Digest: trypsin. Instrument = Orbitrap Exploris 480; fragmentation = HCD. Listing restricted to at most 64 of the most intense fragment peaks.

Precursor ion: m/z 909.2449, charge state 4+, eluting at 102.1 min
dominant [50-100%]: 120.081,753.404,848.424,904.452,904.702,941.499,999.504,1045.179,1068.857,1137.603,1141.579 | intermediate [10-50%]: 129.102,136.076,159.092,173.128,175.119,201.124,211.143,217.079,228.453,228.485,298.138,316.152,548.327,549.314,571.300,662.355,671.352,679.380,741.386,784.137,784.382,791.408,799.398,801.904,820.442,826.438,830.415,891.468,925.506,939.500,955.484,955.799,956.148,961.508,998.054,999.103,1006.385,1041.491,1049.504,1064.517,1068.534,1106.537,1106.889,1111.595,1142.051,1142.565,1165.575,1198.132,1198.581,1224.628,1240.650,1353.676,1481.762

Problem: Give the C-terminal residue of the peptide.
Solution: Arginine, written R.

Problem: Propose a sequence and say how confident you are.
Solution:
- SLIEHVFVTDVTANLITVTVKESPTSVGFFNLR (almost certain)

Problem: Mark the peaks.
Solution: y6 = 753.404, b10 = 1141.579, immonium F = 120.081, y17^2 = 941.499, y10 = 1137.603, y12 = 1353.676, b12-18^2 = 662.355, y1 = 175.119, y11 = 1224.628, internal VTD-18 = 298.138, b8 = 925.506, internal VTD = 316.152, y18^2 = 998.054, b11 = 1240.650, a2 = 173.128, y13 = 1481.762, b15^2 = 820.442, b6 = 679.380, b2 = 201.124, b12^2 = 671.352, b7 = 826.438, y4 = 549.314, y13^2 = 741.386, y8 = 939.500, y20^2 = 1111.595, b10^2 = 571.300

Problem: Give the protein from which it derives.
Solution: Chromobox protein homolog 2 (CBX2, Q14781), residues 498 to 530.

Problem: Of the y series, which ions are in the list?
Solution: y1, y4, y6, y8, y10, y11, y12, y13, y17, y18 and y20.